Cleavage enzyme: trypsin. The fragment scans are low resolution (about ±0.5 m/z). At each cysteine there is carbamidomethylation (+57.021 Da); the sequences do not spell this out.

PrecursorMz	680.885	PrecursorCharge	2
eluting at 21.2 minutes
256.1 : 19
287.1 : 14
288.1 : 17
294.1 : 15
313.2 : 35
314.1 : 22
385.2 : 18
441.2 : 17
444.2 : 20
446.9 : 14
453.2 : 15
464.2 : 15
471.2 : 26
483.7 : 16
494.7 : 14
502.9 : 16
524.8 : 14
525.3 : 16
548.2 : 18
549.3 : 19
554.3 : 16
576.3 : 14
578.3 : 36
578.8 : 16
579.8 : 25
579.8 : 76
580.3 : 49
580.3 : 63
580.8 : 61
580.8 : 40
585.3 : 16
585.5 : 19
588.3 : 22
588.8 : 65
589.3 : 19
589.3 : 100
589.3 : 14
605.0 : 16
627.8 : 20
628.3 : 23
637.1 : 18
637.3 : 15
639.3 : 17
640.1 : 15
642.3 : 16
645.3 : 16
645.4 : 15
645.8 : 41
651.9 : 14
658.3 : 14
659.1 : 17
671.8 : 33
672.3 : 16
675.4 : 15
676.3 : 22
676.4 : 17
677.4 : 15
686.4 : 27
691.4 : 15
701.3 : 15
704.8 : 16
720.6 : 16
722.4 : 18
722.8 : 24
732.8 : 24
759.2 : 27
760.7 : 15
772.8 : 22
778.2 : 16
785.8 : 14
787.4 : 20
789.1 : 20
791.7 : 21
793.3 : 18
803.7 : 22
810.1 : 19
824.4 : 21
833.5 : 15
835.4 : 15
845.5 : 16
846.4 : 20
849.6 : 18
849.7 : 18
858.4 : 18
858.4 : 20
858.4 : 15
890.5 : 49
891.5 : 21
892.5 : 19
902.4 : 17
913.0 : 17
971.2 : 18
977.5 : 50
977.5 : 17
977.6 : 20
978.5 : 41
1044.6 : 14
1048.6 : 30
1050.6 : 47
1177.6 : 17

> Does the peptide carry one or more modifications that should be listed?
No reportable modification.

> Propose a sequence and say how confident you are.
ALQASTLKTWGGK (0.99)

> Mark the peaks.
  313.2 b3
  453.2 b5-H2O
  471.2 b5
  548.2 y5
  554.3 b6-H2O
  579.8 b11²⁺ or y11-H2O²⁺
  589.3 y11²⁺
  645.8 y12²⁺
  658.3 y6-H2O
  671.8 p-H2O²⁺
  676.3 y6
  890.5 y8
  891.5 y8 13C
  977.5 y9
  1048.6 y10

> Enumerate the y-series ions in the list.
y5, y6, y8, y9, y10, y11 and y12.

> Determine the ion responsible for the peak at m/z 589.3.
The peak at m/z 589.3 belongs to y11²⁺, i.e. the last 11 residues (QASTLKTWGGK), charge 2+.

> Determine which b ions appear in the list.
b3 and b5.